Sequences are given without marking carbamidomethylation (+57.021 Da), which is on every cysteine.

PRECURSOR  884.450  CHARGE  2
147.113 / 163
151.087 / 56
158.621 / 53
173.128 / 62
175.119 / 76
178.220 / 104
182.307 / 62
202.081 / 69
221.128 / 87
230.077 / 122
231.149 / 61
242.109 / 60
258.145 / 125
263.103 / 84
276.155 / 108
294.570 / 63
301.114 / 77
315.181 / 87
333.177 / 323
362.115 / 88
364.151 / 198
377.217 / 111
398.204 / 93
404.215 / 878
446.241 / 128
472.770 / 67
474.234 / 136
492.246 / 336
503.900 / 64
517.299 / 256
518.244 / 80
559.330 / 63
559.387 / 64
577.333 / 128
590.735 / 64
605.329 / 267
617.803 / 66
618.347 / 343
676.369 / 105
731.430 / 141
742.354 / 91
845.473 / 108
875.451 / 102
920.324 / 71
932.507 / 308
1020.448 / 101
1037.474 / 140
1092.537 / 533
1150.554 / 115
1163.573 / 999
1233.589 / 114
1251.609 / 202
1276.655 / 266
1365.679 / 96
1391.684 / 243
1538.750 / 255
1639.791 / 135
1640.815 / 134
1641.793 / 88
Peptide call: KTFDIACSNITIAGEK 99%
Formula: C76H126N20O26S | Calculated mass: 1766.8873 Da | Cleavages seen: 15 of 15 | Protein's organism: Flavobacterium johnsoniae | Neutral mass: 1766.885 Da | Order not fixed by the main ion series: none
Fragment annotation: 1163.573 = y11 | 404.215 = y4 | 1092.537 = y10 | 618.347 = y6 | 492.246 = b4 | 333.177 = y3 | 932.507 = y9 | 605.329 = b5 | 1276.655 = y12 | 517.299 = y5 | 1538.750 = y14 | 1391.684 = y13 | 1251.609 = b11 | 364.151 = int(TFD) | 147.113 = y1 | 731.430 = y7 | 1037.474 = b9 | 474.234 = b4-H2O | 1639.791 = y15 | 577.333 = a5 | 258.145 = y2-H2O | 1150.554 = b10 | 1233.589 = b11-H2O | 377.217 = b3 | 845.473 = y8 | 276.155 = y2 | 676.369 = b6 | 875.451 = precursor-H2O++ | 1020.448 = b9-NH3 | 362.115 = int(CSN) | 263.103 = int(FD) | 202.081 = int(SN)

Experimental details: The material is from Flavobacterium johnsoniae UW101. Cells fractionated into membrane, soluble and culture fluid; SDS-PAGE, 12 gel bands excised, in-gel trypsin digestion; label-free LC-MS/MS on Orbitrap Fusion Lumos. The sample: strain: UW101; extract: SDS-PAGE gel bands, trypsin digest. Protein digestion was performed with trypsin. Recorded on Orbitrap Fusion Lumos.